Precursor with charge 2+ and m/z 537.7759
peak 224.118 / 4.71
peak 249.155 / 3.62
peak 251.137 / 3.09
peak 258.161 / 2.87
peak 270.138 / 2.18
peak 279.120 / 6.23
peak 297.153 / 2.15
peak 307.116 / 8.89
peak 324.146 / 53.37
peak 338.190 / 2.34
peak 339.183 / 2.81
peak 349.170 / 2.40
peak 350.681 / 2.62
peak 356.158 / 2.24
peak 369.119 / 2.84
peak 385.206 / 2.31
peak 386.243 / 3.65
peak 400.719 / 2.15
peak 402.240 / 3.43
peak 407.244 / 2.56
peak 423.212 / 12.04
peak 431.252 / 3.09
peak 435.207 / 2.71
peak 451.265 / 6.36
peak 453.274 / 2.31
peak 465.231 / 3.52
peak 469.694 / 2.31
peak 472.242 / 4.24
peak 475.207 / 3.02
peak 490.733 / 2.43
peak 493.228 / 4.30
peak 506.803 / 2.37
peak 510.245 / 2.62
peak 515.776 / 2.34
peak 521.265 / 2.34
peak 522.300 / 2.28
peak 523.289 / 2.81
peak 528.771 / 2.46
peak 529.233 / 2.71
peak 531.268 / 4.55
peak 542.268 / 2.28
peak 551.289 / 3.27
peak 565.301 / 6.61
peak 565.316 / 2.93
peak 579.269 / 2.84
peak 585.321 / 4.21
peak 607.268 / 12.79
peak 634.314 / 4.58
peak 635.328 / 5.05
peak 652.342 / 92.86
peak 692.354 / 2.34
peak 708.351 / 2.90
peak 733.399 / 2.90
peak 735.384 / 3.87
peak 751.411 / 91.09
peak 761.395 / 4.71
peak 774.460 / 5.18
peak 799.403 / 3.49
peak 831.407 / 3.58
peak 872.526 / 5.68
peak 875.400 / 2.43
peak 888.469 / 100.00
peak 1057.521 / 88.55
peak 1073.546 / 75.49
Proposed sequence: WHVSNIYR
Chance of being right: 99%
Chemical formula: C50H71N15O12; Calculated mass: 1073.5407 Da; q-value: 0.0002; Organism: Caulobacter vibrioides; Measured neutral mass: 1073.537 Da; Specificity: one end was not made by the enzyme; Order taken from the database: I6-R8
Annotated peaks: 888.469 = y7, 652.342 = y5, 751.411 = y6, 324.146 = b2, 607.268 = b5-NH3, 423.212 = b3, 451.265 = y3, 565.316 = y4, 733.399 = y6-H2O, 510.245 = b4, 528.771 = p-H2O 2+

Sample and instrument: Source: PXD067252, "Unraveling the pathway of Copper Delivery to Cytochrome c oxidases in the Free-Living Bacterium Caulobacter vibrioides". Organism(s): Caulobacter vibrioides NA1000. The sample: strain: NA1000; material: whole cells. The peptides result from digestion with trypsin. Data acquired on timsTOF Pro.